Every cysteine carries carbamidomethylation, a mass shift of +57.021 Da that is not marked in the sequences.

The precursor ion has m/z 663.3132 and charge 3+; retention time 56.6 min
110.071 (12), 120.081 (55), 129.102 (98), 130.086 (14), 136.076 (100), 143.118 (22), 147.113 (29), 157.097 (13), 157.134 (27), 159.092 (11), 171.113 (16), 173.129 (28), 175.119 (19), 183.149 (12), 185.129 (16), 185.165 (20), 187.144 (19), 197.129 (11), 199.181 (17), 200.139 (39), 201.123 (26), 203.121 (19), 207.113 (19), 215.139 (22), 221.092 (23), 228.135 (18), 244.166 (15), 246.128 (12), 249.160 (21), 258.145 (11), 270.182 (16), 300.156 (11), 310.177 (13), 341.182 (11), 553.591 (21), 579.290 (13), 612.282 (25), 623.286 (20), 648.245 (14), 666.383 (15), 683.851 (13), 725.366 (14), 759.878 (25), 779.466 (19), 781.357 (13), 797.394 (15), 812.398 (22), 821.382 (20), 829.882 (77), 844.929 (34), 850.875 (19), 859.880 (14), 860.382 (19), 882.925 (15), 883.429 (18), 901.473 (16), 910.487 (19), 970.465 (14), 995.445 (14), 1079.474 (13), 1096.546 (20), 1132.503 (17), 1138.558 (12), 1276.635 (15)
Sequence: GVLPFCQDTGTSICAAYK - good, 90%
Modifications: only the fixed ones; Molecular formula: C86H134N22O28S2; Precursor mass error: -0.1 ppm; Share of listed intensity explained: 34%; Observed mass: 1986.918 Da; Order taken from the database: G1-V2, P4-T9, G10-T11, C14-A16
What each peak is: imm F at 120.081, a2 at 129.102, y1-NH3 at 130.086, imm Y at 136.076, y1 at 147.113, b2 at 157.097, b3 at 270.182, y2 at 310.177, y5 at 612.282, int(PFCQD) at 648.245, y6 at 725.366, y7 at 812.398, y15-H2O 2+ at 850.875, y15 2+ at 859.880, y15 2+ iso1 at 860.382, y9 at 970.465

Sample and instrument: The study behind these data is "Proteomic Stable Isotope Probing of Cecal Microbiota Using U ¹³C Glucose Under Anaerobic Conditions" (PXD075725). Protein cleavage by trypsin. Fragmentation: HCD; instrument: Orbitrap Fusion Lumos.